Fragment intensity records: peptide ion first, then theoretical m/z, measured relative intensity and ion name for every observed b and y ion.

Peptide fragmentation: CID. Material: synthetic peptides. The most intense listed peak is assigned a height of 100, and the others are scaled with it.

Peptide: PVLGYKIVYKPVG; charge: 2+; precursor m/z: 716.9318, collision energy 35
[272.160, 31%] = y(3)
[310.213, 4%] = b(3)
[329.700, 3%] = b(6)^2
[367.234, 3%] = b(4)
[386.242, 3%] = b(7)^2
[388.239, 3%] = y(7)^2
[400.255, 10%] = y(4)
[452.287, 3%] = y(8)^2
[517.308, 4%] = b(9)^2
[530.297, 10%] = b(5)
[533.818, 4%] = y(9)^2
[562.329, 8%] = y(10)^2
[563.319, 16%] = y(5)
[581.355, 12%] = b(10)^2
[618.871, 38%] = y(11)^2
[629.882, 36%] = b(11)^2
[658.392, 21%] = b(6)
[662.387, 18%] = y(6)
[668.405, 27%] = y(12)^2
[679.416, 100%] = b(12)^2
[771.476, 17%] = b(7)
[775.471, 14%] = y(7)
[870.545, 61%] = b(8)
[903.566, 12%] = y(8)
[1033.608, 39%] = b(9)
[1066.630, 4%] = y(9)
[1123.651, 10%] = y(10)
[1161.703, 79%] = b(10)
[1236.735, 9%] = y(11)

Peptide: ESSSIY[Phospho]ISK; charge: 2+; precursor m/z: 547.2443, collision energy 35
[217.082, 2%] = b(2)
[234.145, 12%] = y(2)
[304.114, 1%] = b(3)
[347.229, 19%] = y(3)
[395.691, 6%] = y(6)^2
[439.207, 18%] = y(7)^2
[482.723, 2%] = y(8)^2
[504.230, 3%] = b(5)
[590.259, 100%] = y(4)
[703.343, 20%] = y(5)
[790.375, 16%] = y(6)
[860.344, 1%] = b(7)
[877.407, 9%] = y(7)
[947.376, 2%] = b(8)

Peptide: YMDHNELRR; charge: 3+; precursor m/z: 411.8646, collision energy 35
[175.119, 4%] = y(1)
[222.656, 19%] = y(3)^2
[295.111, 5%] = b(2)
[344.198, 4%] = y(5)^2
[395.645, 2%] = b(6)^2
[470.241, 100%] = y(7)^2
[530.237, 2%] = b(8)^2
[535.762, 31%] = y(8)^2
[790.282, 6%] = b(6)